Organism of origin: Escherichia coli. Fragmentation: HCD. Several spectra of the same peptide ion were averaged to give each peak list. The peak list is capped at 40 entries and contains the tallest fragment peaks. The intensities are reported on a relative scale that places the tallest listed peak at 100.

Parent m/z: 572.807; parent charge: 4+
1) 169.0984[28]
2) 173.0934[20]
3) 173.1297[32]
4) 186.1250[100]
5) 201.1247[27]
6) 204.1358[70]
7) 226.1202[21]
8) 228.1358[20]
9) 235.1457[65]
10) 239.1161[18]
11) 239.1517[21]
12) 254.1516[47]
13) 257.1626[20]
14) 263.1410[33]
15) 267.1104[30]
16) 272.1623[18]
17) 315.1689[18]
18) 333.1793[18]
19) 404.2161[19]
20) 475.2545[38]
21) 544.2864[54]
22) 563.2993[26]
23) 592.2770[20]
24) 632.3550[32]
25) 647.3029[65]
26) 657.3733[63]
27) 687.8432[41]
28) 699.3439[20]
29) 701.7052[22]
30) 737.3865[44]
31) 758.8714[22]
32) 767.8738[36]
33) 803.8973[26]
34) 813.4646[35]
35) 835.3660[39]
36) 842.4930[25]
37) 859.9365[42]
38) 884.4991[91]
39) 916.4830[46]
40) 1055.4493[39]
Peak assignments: 204.1358 -> y2, 333.1793 -> y3, 404.2161 -> y4, 475.2545 -> y5, 647.3029 -> y7, 835.3660 -> y9, 1055.4493 -> y11, 592.2770 -> y12 2+, 699.3439 -> y14 2+, 767.8738 -> y15 2+, 859.9365 -> y17 2+, 916.4830 -> y18 2+, 701.7052 -> y21 3+, 186.1250 -> b2, 257.1626 -> b3, 315.1689 -> y3-H2O, 758.8714 -> y15-H2O 2+, 169.0984 -> b2-NH3, 239.1517 -> b3-H2O, 173.0934 -> int AT, 173.1297 -> int TV-CO, 201.1247 -> int TV, 239.1161 -> int HT, 254.1516 -> int ATV-H2O, 272.1623 -> int ATV
Top hit: GKATVILAHTIKGYGMGDAAEGK (very high)
Monoisotopic mass: 2287.1995 Da | Bonds covered: 14 of 22 | From protein: Pyruvate dehydrogenase E1 component (aceE, P0AFG8) | Location: 382-404 | Protein's organism: Escherichia coli